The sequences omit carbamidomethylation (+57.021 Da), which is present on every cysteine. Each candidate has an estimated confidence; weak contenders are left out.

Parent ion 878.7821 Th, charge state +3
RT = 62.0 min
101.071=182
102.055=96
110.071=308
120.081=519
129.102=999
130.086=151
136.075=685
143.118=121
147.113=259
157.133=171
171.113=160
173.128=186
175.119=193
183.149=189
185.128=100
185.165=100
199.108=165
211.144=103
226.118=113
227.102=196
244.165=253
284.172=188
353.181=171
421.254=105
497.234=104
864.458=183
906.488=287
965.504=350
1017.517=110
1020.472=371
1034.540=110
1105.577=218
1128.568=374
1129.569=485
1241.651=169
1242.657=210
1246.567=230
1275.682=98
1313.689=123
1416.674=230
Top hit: [Gln->pyro-Glu]-QLQESLSHNPELGLAQGSFAFIHK, 90%
PTMs: cyclisation to pyroglutamate on the N-terminus; Formula: C119H180N32O36; Precursor error: +0.3 ppm; Bond coverage: 10 of 23; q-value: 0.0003; Measured neutral mass: 2633.324 Da; Order not fixed by the main ion series: Q1-Q3, E4-N9, P10-E11, G17-I22
Peaks accounted for:
- 101.07: Q immonium
- 102.06: E immonium
- 110.07: H immonium
- 120.08: F immonium
- 129.10: y(1)-H2O
- 130.09: y(1)-NH3
- 147.11: y(1)
- 284.17: y(2)
- 353.18: b(3)
- 906.49: y(8)
- 1017.52: y(9)-NH3
- 1020.47: b(9)
- 1034.54: y(9)
- 1105.58: y(10)
- 1246.57: b(11)
- 1275.68: y(12)
- 1416.67: b(13)
Another precursor seems to contribute: ALDGSALYTGSALDFVR/2 at m/z 878.46, with y(1) 175.12, b(2) 185.13, y(3) 421.25, y(8) 864.46, y(9) 965.50, y(10) 1128.57, y(11) 1241.65

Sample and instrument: Digestion was done with trypsin. Measurements were performed with Q Exactive HF-X as the instrument.